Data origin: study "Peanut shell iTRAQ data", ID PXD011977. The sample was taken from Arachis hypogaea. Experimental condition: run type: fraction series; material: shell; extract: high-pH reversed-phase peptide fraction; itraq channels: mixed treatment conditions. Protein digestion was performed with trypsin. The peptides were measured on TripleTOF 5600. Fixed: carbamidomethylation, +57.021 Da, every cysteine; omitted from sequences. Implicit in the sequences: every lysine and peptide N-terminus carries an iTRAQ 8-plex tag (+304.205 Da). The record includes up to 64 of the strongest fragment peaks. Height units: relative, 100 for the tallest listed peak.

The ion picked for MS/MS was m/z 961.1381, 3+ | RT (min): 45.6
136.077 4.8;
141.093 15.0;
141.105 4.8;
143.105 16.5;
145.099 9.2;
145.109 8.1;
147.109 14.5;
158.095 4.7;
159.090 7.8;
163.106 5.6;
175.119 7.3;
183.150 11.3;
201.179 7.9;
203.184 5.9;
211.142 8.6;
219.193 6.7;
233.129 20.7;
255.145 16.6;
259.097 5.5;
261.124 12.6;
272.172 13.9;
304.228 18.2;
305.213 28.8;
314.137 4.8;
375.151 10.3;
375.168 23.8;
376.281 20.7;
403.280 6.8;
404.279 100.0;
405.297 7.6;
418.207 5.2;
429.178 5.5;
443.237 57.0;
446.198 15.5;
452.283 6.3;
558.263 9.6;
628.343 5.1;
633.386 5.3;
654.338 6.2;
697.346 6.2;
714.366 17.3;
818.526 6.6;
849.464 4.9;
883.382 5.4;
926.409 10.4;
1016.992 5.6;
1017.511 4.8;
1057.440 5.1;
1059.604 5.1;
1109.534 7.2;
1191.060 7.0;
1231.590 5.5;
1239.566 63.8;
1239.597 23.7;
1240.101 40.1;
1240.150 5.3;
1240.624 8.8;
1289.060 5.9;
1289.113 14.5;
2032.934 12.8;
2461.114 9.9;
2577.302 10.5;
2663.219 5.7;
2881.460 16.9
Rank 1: VPYNAPLIQFSSWMGGDRDGNPR (90%)
Calculated monoisotopic mass: 2880.4284 Da
Error: -12.5 ppm
Share of listed intensity explained: 58%
Backbone bonds with an ion: 10 of 22
Labelled peaks: [(136.077, "Imm-Y"), (158.095, "y1-NH3+"), (159.090, "Imm-W"), (175.119, "y1+"), (233.129, "int(PY-CO)"), (255.145, "y2-NH3+"), (261.124, "int(PY)"), (272.172, "y2+"), (305.213, "tag ion"), (375.151, "int(WMG)"), (375.168, "int(PYN)"), (376.281, "a1+"), (404.279, "b1+"), (443.237, "y4+"), (558.263, "y5+"), (697.346, "y6-NH3+"), (714.366, "y6+"), (849.464, "b5+"), (926.409, "y9-NH3+"), (1016.992, "y18++"), (1057.440, "y10-NH3+"), (1059.604, "b7+"), (1109.534, "y20++"), (1191.060, "y21++"), (1239.597, "y22++"), (1240.101, "b20-NH3++"), (2032.934, "y18+"), (2461.114, "y22-NH3+")]